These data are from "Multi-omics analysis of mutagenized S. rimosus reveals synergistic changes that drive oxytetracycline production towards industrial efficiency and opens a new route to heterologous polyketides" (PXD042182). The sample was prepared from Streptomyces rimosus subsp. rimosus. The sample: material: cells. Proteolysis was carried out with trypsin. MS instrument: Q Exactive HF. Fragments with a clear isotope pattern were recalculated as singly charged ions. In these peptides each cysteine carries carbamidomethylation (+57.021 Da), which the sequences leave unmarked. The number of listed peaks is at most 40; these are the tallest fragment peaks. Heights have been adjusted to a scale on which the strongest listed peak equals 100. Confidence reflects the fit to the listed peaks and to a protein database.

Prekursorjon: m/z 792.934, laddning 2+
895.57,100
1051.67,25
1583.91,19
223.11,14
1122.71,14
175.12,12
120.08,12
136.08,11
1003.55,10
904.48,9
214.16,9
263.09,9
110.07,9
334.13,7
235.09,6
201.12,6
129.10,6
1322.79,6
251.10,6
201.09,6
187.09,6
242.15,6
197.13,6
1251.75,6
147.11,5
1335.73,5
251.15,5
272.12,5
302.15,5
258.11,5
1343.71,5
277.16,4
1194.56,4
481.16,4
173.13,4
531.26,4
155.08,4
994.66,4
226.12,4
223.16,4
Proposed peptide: QISVNGGLEGGVVVEK
Assignment confidence: 60%
Precursor neutral mass: 1583.853 Da
Assignments: {"y1": 147.11, "y14": 1343.71, "b2": 242.15, "y1-H2O": 129.10, "a2": 214.16}